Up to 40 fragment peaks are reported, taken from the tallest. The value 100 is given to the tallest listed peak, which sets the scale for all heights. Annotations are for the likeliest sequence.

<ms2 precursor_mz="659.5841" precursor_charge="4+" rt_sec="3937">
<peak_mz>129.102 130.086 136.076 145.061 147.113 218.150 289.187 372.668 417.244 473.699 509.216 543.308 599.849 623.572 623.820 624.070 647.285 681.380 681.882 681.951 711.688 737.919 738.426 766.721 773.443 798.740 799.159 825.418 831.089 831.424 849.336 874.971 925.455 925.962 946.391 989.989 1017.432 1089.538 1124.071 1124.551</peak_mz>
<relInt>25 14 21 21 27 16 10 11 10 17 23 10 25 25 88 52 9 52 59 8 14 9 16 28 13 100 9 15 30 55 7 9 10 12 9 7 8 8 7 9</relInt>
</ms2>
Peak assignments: 798.740: y22+++; 681.882: y13++ isotope; 831.424: y23+++ isotope; 681.380: y13++; 831.089: y23+++; 147.113: y1; 623.572: y23++++; 599.849: y12++; 129.102: y1-H2O; 145.061: b2; 136.076: imm(Y); 738.426: y14++ isotope; 218.150: y2; 130.086: y1-NH3; 773.443: y15++; 417.244: y5; 543.308: y11++; 289.187: y3; 737.919: y14++
Putative IDs:
1. GSPPYRDDSDAIYISRISPQGAAAK (90%)
Modified residues: none
Elemental formula: C114H179N33O39
Calculated mass: 2634.3038 Da
Error: +1.3 ppm
Share of listed intensity explained: 60%
Cleavages seen: 11 of 24
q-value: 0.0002
Protein's organism: Trichoplusia ni

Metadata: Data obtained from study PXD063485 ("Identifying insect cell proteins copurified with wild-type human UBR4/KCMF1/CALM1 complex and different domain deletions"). The biological material was derived from Trichoplusia ni. Sample details: strain: High Five cells; material: purified recombinant human UBR4/KCMF1/CALM1 complex with copurified insect proteins; extract: HisTrap affinity and size-exclusion purification. The digesting enzyme was trypsin. Tandem mass spectra were obtained on Orbitrap Exploris 480 by means of HCD fragmentation.